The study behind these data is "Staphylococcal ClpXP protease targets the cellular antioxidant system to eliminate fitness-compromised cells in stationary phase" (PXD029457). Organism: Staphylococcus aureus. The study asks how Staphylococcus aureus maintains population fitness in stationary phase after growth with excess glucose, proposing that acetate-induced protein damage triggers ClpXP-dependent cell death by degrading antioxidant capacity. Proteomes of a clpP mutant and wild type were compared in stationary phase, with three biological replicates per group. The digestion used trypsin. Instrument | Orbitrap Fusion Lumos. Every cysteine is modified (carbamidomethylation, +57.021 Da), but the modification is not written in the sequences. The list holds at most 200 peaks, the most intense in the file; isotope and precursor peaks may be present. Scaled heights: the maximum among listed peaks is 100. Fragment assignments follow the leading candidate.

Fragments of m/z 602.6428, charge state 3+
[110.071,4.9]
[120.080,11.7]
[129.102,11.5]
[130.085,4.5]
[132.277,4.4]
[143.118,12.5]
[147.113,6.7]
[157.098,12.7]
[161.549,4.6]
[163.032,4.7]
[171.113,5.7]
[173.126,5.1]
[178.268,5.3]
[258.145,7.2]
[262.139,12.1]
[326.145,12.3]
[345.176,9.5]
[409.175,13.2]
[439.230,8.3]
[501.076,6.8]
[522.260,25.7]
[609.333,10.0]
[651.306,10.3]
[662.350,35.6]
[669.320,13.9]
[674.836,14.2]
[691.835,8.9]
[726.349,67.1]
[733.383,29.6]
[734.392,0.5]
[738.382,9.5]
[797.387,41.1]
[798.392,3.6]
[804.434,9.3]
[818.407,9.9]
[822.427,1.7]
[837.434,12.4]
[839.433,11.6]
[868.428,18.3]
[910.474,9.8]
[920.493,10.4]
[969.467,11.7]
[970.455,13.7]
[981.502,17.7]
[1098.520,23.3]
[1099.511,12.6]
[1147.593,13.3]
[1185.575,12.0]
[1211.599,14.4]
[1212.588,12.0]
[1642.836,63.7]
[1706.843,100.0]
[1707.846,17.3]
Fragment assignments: 147.113 is y_1 +K | 262.139 is y_2 +D | 409.175 is y_3 +M(+15.99) | 522.260 is y_4 +L | 669.320 is y_5 +F | 726.349 is y_6 +G | 797.387 is y_7 +A | 868.428 is y_8 +A | 969.467 is y_9 +T | 1098.520 is y_10 +E | 1211.599 is y_11 +L | 674.836 is y_12++ +H | 1706.843 is y_16 | 157.098 is b_2 +VG | 130.085 is y_1-NH3 | 345.176 is y_3-CH4SO | 662.350 is y_6-CH4SO | 733.383 is y_7-CH4SO | 1147.593 is y_11-CH4SO | 1642.836 is y_16-CH4SO | 920.493 is b_9-H2O | 129.102 is a_2 | 143.118 is internal GI-CO | 171.113 is internal GI | 258.145 is internal GIS | 326.145 is internal STH | 439.230 is internal ISTH | 110.071 is immonium H | 120.080 is immonium F | 734.392 is y_7-CH4SO M+1 | 798.392 is y_7 M+1 | 1707.846 is y_16 M+1
Rank 1: VGISTHLETAAGFLM(+15.99)DK (very high)
PTMs: oxidation on M15
Calculated monoisotopic mass: 1804.9029 Da
Error: +2.0 ppm
Bond coverage: 14 of 16
Neutral mass: 1804.907 Da